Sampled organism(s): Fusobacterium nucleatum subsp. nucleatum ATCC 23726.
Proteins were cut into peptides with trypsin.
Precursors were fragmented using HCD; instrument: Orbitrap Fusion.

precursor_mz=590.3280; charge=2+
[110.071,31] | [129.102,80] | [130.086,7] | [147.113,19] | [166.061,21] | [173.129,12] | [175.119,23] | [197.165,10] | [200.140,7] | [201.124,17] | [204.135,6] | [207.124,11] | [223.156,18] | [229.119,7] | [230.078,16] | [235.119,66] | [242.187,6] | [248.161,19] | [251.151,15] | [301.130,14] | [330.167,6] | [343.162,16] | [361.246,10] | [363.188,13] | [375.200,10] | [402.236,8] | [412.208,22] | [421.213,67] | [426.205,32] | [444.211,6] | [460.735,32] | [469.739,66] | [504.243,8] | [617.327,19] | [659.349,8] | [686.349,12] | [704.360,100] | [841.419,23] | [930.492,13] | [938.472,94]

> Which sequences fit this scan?
KIPHSLEAER (99%)

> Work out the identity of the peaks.
704.360 y6, 938.472 y8, 421.213 y7^2+, 235.119 int. PH, 469.739 y8^2+, 460.735 y8-H2O^2+, 110.071 imm(H), 175.119 y1, 841.419 y7, 412.208 y7-H2O^2+, 617.327 y5, 201.124 int. SL, 173.129 int. SL-CO, 686.349 y6-H2O, 207.124 int. PH-CO, 375.200 y3, 504.243 y4, 242.187 b2, 330.167 int. SLE

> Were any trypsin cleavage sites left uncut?
Cleavage was missed after K1, for a total of 1.

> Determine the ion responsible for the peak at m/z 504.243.
For m/z 504.243, the assignment is y4: the last 4 residues (EAER), charge 1+.